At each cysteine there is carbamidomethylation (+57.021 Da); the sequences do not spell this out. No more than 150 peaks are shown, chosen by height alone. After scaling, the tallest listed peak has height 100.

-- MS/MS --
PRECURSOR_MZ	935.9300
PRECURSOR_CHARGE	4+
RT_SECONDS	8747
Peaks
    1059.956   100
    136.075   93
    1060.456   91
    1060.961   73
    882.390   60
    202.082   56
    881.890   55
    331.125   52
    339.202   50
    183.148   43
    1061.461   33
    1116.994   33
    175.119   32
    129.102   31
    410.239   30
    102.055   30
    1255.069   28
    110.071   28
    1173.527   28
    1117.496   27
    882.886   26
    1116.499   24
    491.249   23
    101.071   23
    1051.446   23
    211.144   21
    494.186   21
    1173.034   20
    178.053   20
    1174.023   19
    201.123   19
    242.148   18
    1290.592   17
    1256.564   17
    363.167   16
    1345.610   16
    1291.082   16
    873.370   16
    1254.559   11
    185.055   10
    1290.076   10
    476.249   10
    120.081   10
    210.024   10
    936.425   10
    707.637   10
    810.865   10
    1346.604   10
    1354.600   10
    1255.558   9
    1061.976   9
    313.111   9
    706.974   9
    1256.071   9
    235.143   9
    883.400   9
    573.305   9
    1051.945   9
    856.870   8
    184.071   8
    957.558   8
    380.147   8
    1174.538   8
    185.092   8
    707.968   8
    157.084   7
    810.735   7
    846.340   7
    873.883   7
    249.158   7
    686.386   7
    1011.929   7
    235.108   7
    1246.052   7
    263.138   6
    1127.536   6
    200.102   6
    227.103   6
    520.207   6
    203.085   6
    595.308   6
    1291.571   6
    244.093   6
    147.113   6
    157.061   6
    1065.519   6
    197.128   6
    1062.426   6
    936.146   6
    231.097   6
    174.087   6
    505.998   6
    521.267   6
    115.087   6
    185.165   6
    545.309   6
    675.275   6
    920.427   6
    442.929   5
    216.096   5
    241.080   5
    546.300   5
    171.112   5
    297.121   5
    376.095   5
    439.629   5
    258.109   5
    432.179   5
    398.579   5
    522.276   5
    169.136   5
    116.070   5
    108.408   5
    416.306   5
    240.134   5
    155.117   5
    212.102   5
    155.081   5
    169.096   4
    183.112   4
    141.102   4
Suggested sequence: NSEYVTEPIQ(+0.98)AYIIPSGDAHQSEYIAPCDCRR [65%]; else NSEYVTEPIQAYIIPSGDAHQSEYIAPCDCRR as its M+1 isotope [25%]
Deamidation and a 13C precursor both add about 1 Da.
Organism: Homo sapiens
Fragment assignments (first sequence):
m/z 1059.956: y18++
m/z 136.075: imm. Y
m/z 1060.456: y18++ M+1
m/z 1060.961: y18++ M+2
m/z 882.390: y14++ M+1
m/z 202.082: b2+
m/z 881.890: y14++
m/z 331.125: b3+
m/z 183.148: internal PI-CO
m/z 1061.461: y18++ M+3
m/z 1116.994: y19++ M+1
m/z 175.119: y1+
m/z 102.055: imm. E
m/z 1255.069: y21++ M+1
m/z 110.071: imm. H
m/z 1173.527: y20++ M+1
m/z 1117.496: y19++ M+2
m/z 882.886: y14++ M+2
m/z 1116.499: y19++
m/z 491.249: y3+
m/z 101.071: imm. Q
m/z 1051.446: y18-NH3++
m/z 211.144: internal PI
m/z 494.186: b4+
m/z 1173.034: y20++
m/z 1174.023: y20++ M+2
m/z 201.123: internal VT
m/z 1345.610: y23-H2O++
m/z 873.370: y14-NH3++
m/z 1254.559: y21++
m/z 185.055: b2-NH3+
m/z 1290.076: y22++
m/z 1354.600: y23++
m/z 313.111: b3-H2O+
m/z 706.974: y18+++
m/z 235.143: internal YV-CO
m/z 1051.945: y18-NH3++ M+1
m/z 184.071: b2-H2O+
m/z 380.147: internal SEY
m/z 185.092: internal PS
m/z 846.340: y6-NH3+
m/z 235.108: internal AY
m/z 1246.052: y21-NH3++
m/z 263.138: internal YV
m/z 227.103: internal EP
m/z 203.085: b2+ M+1
m/z 244.093: internal GDA
m/z 231.097: internal TE
m/z 174.087: a2+
m/z 216.096: internal QS
m/z 432.179: y6++
m/z 169.096: internal AP
m/z 183.112: internal VT-H2O
m/z 141.102: internal AP-CO

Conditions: Organism of origin: Homo sapiens. Recorded for this sample: material: peripheral blood mononuclear cells; treatment: inflammatory stimulation plus dexamethasone; extract: cytoplasmic proteins. Enzyme used for proteolysis: trypsin. Fragment ions were generated by HCD.